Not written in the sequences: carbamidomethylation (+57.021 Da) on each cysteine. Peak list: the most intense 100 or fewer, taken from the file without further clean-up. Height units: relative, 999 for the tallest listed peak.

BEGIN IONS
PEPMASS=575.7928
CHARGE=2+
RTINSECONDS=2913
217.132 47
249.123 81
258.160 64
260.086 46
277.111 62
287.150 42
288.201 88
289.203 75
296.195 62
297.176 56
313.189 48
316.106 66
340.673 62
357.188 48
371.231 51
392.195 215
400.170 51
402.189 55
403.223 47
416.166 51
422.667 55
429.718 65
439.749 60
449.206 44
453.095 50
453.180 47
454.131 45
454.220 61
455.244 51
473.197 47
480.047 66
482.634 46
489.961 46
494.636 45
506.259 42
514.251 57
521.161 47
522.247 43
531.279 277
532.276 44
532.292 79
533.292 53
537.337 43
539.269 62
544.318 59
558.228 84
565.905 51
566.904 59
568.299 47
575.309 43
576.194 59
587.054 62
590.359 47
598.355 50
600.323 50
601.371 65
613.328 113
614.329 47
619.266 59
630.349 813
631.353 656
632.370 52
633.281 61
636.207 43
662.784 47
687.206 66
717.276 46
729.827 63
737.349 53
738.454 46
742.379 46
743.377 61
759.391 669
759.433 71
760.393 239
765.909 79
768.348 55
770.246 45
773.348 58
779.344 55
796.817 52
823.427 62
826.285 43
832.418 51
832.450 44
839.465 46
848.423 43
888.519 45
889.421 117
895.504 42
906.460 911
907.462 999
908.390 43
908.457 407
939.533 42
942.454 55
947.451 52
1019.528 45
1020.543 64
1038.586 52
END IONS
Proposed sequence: MLFEVQDLR
Estimated confidence: near certain
PTMs: none
Elemental formula: C51H83N13O15S
Calculated monoisotopic mass: 1149.5852 Da
Backbone bonds with an ion: 7 of 8
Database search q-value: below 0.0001
Specificity: one end was not made by the enzyme
Peak annotations:
y2+ +LR: 288.201
y3+ +D: 403.223
y4+ +Q: 531.279
y5+ +V: 630.349
y6+ +E: 759.391
y7+ +F: 906.460
y8+ +L: 1019.528
b3+ +MLF: 392.195
y4-NH3+: 514.251
y5-NH3+: 613.328
y6-NH3+: 742.379
y7-NH3+: 889.421
a2+: 217.132
y5-NH3+ isotope: 614.329
y5+ isotope: 631.353
y6+ isotope: 760.393
y7+ isotope: 907.462

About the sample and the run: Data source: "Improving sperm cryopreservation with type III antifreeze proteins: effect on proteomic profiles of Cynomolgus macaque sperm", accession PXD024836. Cleavage enzyme: trypsin. The data come from timsTOF Pro.